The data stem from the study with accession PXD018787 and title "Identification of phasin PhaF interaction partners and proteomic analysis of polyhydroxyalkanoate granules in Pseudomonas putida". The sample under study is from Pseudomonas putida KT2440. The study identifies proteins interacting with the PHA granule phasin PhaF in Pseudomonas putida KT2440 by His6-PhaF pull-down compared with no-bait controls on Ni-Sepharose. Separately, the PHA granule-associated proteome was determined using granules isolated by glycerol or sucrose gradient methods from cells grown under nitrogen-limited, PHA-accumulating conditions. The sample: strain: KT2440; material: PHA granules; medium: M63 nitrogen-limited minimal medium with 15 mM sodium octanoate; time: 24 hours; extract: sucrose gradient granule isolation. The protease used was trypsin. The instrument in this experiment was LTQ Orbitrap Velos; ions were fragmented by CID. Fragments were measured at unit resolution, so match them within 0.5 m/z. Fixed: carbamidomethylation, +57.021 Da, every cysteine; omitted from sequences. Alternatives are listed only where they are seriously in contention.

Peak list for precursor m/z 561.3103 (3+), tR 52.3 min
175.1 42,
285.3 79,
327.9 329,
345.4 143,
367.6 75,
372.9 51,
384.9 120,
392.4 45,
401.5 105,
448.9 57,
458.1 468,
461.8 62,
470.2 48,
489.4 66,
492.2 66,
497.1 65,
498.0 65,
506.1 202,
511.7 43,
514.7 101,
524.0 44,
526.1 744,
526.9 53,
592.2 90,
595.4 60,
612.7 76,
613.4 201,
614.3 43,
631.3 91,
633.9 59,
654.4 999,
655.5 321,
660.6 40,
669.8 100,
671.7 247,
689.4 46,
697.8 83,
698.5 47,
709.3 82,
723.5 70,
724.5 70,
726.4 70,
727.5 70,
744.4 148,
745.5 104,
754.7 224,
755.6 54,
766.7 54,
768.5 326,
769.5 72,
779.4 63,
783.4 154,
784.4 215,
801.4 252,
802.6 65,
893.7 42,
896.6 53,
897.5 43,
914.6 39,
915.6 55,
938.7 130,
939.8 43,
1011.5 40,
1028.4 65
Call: QASENTLGLNPVIGIR
Confidence in the match: 0.99
Modifications: none
Theoretical neutral mass: 1680.9159 Da
Share of listed intensity explained: 67%
Backbone bonds with an ion: 9 of 15
Source protein: Poly(3-hydroxyalkanoate) polymerase 1 (phaA, Q88D25)
Residues: 12-27
Protein's organism: Pseudomonas putida
Order taken from the database: Q1-E4, N5-T6, P11-I13
Annotation: 175.1 y1, 345.4 y3, 654.4 y6, 327.9 y6 2+, 768.5 y7, 384.9 y7 2+, 938.7 y9, 526.1 y10 2+, 633.9 y12 2+, 631.3 b6, 744.4 b7, 801.4 b8, 401.5 b8 2+, 914.6 b9, 458.1 b9 2+, 514.7 b10 2+, 669.8 b13 2+, 697.8 b14 2+, 754.7 b15 2+, 726.4 b7-H2O, 783.4 b8-H2O, 784.4 b8-NH3, 1011.5 b10-NH3, 655.5 y6 isotope, 769.5 y7 isotope, 802.6 b8 isotope, 939.8 y9 isotope